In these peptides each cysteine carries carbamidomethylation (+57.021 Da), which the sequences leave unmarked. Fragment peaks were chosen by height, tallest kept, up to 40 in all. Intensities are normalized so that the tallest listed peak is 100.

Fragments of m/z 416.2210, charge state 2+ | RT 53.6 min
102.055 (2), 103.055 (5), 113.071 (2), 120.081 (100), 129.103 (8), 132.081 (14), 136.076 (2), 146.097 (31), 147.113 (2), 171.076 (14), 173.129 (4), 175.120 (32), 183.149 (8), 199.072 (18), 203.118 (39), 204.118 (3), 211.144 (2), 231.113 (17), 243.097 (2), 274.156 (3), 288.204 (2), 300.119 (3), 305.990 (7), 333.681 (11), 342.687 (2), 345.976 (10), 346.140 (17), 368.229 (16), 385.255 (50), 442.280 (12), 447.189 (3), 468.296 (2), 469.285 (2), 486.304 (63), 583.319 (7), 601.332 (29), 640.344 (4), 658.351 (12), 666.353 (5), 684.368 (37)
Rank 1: (+26)-FGDTPIR (fairly confident)
Theoretical neutral mass: 830.4287 Da
Precursor error: -1.4 ppm
Share of listed intensity explained: 72%
From protein: Pyruvate:ferredoxin oxidoreductase (pfo, Q183B6)
Position in protein: 469-475
Organism: Clostridioides difficile
Peaks accounted for: imm. F at 120.081; a1 at 146.097; y1 at 175.120; int PI-CO at 183.149; a2 at 203.118; int PI at 211.144; b2 at 231.113; y2 at 288.204; b3 at 346.140; y3-NH3 at 368.229; y3 at 385.255; b4 at 447.189; y4-H2O at 468.296; y4 at 486.304; y5-H2O at 583.319; y5 at 601.332; y6-H2O at 640.344; y6 at 658.351

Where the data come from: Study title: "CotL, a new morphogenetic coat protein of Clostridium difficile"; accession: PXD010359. This one is from Clostridioides difficile 630. Protease: trypsin. Fragmentation by HCD; spectra measured on Q Exactive HF.